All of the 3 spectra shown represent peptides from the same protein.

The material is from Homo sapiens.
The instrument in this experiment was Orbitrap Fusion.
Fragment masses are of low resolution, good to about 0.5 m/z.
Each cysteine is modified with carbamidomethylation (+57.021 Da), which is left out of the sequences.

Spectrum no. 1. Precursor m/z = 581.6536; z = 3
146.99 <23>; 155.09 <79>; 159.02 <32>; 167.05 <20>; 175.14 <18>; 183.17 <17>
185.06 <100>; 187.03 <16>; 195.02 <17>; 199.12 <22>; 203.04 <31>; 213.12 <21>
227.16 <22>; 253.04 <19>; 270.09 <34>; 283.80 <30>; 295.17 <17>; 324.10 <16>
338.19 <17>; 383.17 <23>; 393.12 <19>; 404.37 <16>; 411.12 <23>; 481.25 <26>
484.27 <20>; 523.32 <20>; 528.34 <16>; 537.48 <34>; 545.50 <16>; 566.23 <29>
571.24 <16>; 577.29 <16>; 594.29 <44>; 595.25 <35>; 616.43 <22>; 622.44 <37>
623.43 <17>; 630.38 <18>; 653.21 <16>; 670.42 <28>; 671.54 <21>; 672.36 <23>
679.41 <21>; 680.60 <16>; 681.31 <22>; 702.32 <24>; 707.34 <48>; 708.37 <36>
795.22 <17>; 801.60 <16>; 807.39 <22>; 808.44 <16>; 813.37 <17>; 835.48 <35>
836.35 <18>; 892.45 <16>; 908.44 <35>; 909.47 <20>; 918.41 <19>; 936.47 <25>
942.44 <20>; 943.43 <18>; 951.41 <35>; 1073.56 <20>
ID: R(+10.01)QWLLQTHWTLDK(+8.01) (very high)
Peak annotations:
146.99 <23> none; 155.09 <79> y1; 159.02 <32> Imm-W; 167.05 <20> none; 175.14 <18> none; 183.17 <17> none
185.06 <100> none; 187.03 <16> none; 195.02 <17> none; 199.12 <22> none; 203.04 <31> none; 213.12 <21> none
227.16 <22> none; 253.04 <19> none; 270.09 <34> y2; 283.80 <30> none; 295.17 <17> b2; 324.10 <16> none
338.19 <17> none; 383.17 <23> y3; 393.12 <19> none; 404.37 <16> y6^2; 411.12 <23> none; 481.25 <26> b3
484.27 <20> y4; 523.32 <20> none; 528.34 <16> b8-18^2; 537.48 <34> b8^2; 545.50 <16> none; 566.23 <29> none
571.24 <16> none; 577.29 <16> b4-17; 594.29 <44> b4; 595.25 <35> none; 616.43 <22> none; 622.44 <37> none
623.43 <17> none; 630.38 <18> b9^2; 653.21 <16> none; 670.42 <28> y5; 671.54 <21> none; 672.36 <23> none
679.41 <21> a5; 680.60 <16> none; 681.31 <22> b10^2; 702.32 <24> none; 707.34 <48> b5; 708.37 <36> none
795.22 <17> b12^2; 801.60 <16> none; 807.39 <22> y6; 808.44 <16> none; 813.37 <17> none; 835.48 <35> b6
836.35 <18> b6 isotope; 892.45 <16> none; 908.44 <35> y7; 909.47 <20> y7 isotope; 918.41 <19> none; 936.47 <25> b7
942.44 <20> none; 943.43 <18> none; 951.41 <35> none; 1073.56 <20> b8

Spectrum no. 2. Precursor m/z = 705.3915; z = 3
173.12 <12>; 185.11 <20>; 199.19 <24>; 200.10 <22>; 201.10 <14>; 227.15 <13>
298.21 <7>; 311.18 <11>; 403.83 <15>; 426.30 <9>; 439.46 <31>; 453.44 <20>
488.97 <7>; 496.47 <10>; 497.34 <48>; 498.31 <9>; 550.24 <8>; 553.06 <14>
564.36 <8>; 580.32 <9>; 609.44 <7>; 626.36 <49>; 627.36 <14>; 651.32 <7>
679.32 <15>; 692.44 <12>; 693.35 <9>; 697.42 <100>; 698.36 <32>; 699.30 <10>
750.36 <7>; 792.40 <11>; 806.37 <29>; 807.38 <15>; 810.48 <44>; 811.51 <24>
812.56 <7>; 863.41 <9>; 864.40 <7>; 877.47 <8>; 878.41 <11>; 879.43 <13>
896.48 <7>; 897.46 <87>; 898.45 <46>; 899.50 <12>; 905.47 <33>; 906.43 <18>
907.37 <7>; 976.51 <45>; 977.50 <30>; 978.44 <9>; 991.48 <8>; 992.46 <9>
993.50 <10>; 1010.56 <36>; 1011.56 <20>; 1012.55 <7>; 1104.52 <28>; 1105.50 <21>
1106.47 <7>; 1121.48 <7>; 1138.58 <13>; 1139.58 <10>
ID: ILEAHQNVAQLSLAEAQLR(+10.01) (very high)
Peak annotations:
173.12 <12> none; 185.11 <20> y1; 199.19 <24> a2; 200.10 <22> none; 201.10 <14> none; 227.15 <13> b2
298.21 <7> y2; 311.18 <11> none; 403.83 <15> b7^2; 426.30 <9> y3; 439.46 <31> none; 453.44 <20> b8^2
488.97 <7> b9^2; 496.47 <10> none; 497.34 <48> y4; 498.31 <9> y4 isotope; 550.24 <8> none; 553.06 <14> b10^2
564.36 <8> b5; 580.32 <9> none; 609.44 <7> none; 626.36 <49> y5; 627.36 <14> y5 isotope; 651.32 <7> none
679.32 <15> y6-18; 692.44 <12> b6; 693.35 <9> none; 697.42 <100> y6; 698.36 <32> y6 isotope; 699.30 <10> none
750.36 <7> none; 792.40 <11> y7-18; 806.37 <29> b7; 807.38 <15> b7 isotope; 810.48 <44> y7; 811.51 <24> y7 isotope
812.56 <7> none; 863.41 <9> none; 864.40 <7> none; 877.47 <8> a8; 878.41 <11> none; 879.43 <13> none
896.48 <7> none; 897.46 <87> y8; 898.45 <46> y8 isotope; 899.50 <12> none; 905.47 <33> b8; 906.43 <18> b8 isotope
907.37 <7> none; 976.51 <45> b9; 977.50 <30> b9 isotope; 978.44 <9> none; 991.48 <8> none; 992.46 <9> none
993.50 <10> none; 1010.56 <36> y9; 1011.56 <20> y9 isotope; 1012.55 <7> none; 1104.52 <28> b10; 1105.50 <21> b10 isotope
1106.47 <7> none; 1121.48 <7> none; 1138.58 <13> y10; 1139.58 <10> y10 isotope

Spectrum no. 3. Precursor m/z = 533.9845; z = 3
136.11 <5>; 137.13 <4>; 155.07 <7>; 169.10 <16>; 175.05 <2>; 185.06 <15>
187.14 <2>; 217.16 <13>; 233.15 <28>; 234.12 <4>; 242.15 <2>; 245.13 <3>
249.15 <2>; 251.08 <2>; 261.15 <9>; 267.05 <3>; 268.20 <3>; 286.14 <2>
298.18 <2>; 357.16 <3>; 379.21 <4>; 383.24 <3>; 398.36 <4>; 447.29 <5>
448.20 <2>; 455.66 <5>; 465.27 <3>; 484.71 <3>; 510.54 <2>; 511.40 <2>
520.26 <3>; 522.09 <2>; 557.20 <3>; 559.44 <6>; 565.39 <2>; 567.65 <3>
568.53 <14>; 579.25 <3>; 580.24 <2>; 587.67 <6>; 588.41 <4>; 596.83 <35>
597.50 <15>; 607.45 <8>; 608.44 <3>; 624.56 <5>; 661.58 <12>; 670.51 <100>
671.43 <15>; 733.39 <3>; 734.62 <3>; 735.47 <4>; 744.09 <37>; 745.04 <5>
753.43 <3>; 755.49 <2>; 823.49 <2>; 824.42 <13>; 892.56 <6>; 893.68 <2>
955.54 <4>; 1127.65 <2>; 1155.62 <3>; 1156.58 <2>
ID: LFFGPQHR(+10.01)PVILR(+10.01) (very high)
Peak annotations:
136.11 <5> none; 137.13 <4> none; 155.07 <7> none; 169.10 <16> none; 175.05 <2> none; 185.06 <15> y1
187.14 <2> none; 217.16 <13> none; 233.15 <28> a2 or b4^2; 234.12 <4> none; 242.15 <2> none; 245.13 <3> none
249.15 <2> none; 251.08 <2> none; 261.15 <9> b2; 267.05 <3> none; 268.20 <3> none; 286.14 <2> none
298.18 <2> y2; 357.16 <3> none; 379.21 <4> none; 383.24 <3> none; 398.36 <4> none; 447.29 <5> none
448.20 <2> none; 455.66 <5> none; 465.27 <3> b4; 484.71 <3> none; 510.54 <2> none; 511.40 <2> none
520.26 <3> none; 522.09 <2> none; 557.20 <3> none; 559.44 <6> none; 565.39 <2> none; 567.65 <3> none
568.53 <14> y9^2; 579.25 <3> none; 580.24 <2> none; 587.67 <6> none; 588.41 <4> none; 596.83 <35> y10^2
597.50 <15> none; 607.45 <8> y5; 608.44 <3> y5 isotope; 624.56 <5> none; 661.58 <12> none; 670.51 <100> y11^2
671.43 <15> none; 733.39 <3> none; 734.62 <3> none; 735.47 <4> none; 744.09 <37> y12^2; 745.04 <5> none
753.43 <3> none; 755.49 <2> none; 823.49 <2> none; 824.42 <13> none; 892.56 <6> none; 893.68 <2> none
955.54 <4> none; 1127.65 <2> none; 1155.62 <3> none; 1156.58 <2> none

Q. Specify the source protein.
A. Fermitin family homolog 3 (FERMT3, Q86UX7).

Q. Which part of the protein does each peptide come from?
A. RQWLLQTHWTLDK (70-82), LFFGPQHRPVILR (91-103), ILEAHQNVAQLSLAEAQLR (524-542).

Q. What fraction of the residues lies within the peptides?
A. They account for 45 of the protein's 667 residues (7%).